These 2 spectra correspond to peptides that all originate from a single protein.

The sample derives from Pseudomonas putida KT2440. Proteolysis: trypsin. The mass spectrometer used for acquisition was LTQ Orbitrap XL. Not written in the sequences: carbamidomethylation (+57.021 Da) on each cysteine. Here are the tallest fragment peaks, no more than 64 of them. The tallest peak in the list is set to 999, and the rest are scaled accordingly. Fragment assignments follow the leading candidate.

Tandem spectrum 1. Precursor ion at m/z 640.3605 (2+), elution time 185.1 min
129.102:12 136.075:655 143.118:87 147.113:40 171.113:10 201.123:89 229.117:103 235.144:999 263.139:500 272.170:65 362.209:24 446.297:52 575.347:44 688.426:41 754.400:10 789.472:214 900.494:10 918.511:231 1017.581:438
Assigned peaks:
y1 +K: 147.113
y4 +SLV: 446.297
y6 +IE: 688.426
y7 +T: 789.472
y8 +E: 918.511
y9 +V: 1017.581
b2 +YV: 263.139
b3 +V: 362.209
y1-18: 129.102
y8-18: 900.494
a2: 235.144
internal SL: 201.123
internal VE: 229.117
immonium Y: 136.075
Interpretation: YVVETIESLVK
Assignment confidence: 0.99

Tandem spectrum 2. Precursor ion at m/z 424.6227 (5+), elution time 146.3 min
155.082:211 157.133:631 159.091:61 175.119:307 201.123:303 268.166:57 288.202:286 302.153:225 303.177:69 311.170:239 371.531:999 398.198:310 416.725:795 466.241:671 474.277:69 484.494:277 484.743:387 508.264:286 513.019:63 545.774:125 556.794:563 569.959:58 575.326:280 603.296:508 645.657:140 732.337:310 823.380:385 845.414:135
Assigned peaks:
y1 +R: 175.119
y2 +Q: 303.177
y3 +Y: 466.241
y4 +H: 603.296
y4^2: 302.153
y5 +E: 732.337
y6 +L: 845.414
y8^2 +GL: 508.264
y9^2 +P: 556.794
y9^3: 371.531
y15^3: 645.657
a2: 157.133
internal PG: 155.082
internal PGL: 268.166
immonium W: 159.091
Interpretation: ALDLWRDHPGLLEHYQR
Assignment confidence: 0.99

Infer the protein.
DNA helicase II (uvrD, Q88C31).

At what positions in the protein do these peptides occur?
ALDLWRDHPGLLEHYQR (199-215), YVVETIESLVK (335-345).

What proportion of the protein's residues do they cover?
4% of the sequence (28 out of 728 residues).